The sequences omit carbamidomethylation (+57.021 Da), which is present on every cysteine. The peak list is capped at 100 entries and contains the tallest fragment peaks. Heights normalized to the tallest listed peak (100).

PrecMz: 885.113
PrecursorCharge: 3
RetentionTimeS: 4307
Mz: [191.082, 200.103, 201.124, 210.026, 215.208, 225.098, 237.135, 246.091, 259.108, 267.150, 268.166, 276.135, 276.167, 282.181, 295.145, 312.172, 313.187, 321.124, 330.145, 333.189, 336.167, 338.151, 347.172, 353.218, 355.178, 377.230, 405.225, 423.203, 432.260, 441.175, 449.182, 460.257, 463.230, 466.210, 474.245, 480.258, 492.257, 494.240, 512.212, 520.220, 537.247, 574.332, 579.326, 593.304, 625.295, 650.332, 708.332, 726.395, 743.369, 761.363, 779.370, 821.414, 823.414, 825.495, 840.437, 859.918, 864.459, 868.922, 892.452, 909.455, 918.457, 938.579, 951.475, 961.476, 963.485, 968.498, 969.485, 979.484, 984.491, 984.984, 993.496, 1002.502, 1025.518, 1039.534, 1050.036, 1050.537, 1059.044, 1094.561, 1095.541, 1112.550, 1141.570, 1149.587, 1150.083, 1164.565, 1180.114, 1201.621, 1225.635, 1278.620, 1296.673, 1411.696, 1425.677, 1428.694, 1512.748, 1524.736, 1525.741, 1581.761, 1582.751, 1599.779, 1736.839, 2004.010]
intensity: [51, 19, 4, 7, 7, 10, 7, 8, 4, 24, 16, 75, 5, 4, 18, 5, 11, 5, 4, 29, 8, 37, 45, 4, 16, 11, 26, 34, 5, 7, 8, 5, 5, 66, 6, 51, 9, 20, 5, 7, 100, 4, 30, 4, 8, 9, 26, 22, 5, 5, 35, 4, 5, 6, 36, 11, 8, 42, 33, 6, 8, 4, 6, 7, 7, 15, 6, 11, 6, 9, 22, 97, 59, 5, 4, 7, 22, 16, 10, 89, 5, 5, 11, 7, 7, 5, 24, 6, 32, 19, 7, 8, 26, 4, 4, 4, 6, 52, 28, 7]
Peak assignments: 537.247 -> b(4)+; 1002.502 -> y(19)++; 1112.550 -> y(10)+; 276.135 -> int FQ; 466.210 -> b(3)+; 1025.518 -> y(9)+; 1599.779 -> y(15)+; 191.082 -> b(1)+; 480.258 -> y(4)+; 347.172 -> int FQA; 868.922 -> y(16)++; 338.151 -> b(2)+; 840.437 -> y(7)+; 1296.673 -> y(12)+; 579.326 -> y(5)+; 333.189 -> y(3)+; 1736.839 -> y(16)+; 405.225 -> int PAVH; 1512.748 -> y(14)+; 1225.635 -> y(11)+; 726.395 -> y(6)+; 993.496 -> y(19)-H2O++; 1059.044 -> y(20)++; 1411.696 -> y(13)+; 200.103 -> int QA; 1094.561 -> y(21)++; 268.166 -> int PAV; 968.498 -> y(8)+; 313.187 -> int QAI; 1150.083 -> y(22)-NH3++; 859.918 -> y(16)-H2O++; 225.098 -> int HS; 492.257 -> int PAVHS; 650.332 -> b(5)+; 1428.694 -> b(13)+; 449.182 -> b(3)-NH3+; 918.457 -> y(17)++; 441.175 -> int HSTD; 2004.010 -> y(19)+; 237.135 -> int VH; 1050.537 -> y(20)-NH3++; 520.220 -> b(4)-NH3+; 1582.751 -> y(15)-NH3+; 909.455 -> y(17)-H2O++; 951.475 -> y(8)-NH3+; 276.167 -> y(2)+; 1149.587 -> y(22)-H2O++; 460.257 -> int FQAI; 823.414 -> y(7)-NH3+; 463.230 -> y(4)-NH3+; 1581.761 -> y(15)-H2O+; 201.124 -> int LS; 593.304 -> int PAVHST; 353.218 -> int AIPA; 282.181 -> int AIP; 1050.036 -> y(20)-H2O++
Sequences that fit:
1. [+43.0058]-FFQAIPAVHSTDALSGQNFVFGTR	85%
Calculated monoisotopic mass: 2652.3085 Da | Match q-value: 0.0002 | Source protein: Multidrug efflux system protein (acrB, A0A0S4KMK0) | Position in protein: 594-617 | Species: Candidatus Nitrospira | Precursor neutral mass: 2652.317 Da | Order taken from the database: P6-A7, T23-R24

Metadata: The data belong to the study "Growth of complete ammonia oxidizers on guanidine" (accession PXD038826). The biological source of the sample is Candidatus Nitrospira inopinata. Proteomics of the comammox bacterium Nitrospira inopinata grown on guanidine or ammonium as sole substrate. The design compares protein expression between the two substrate treatments, with replicate cultures. The digestion used trypsin. Spectra were recorded on Q Exactive HF using HCD fragmentation.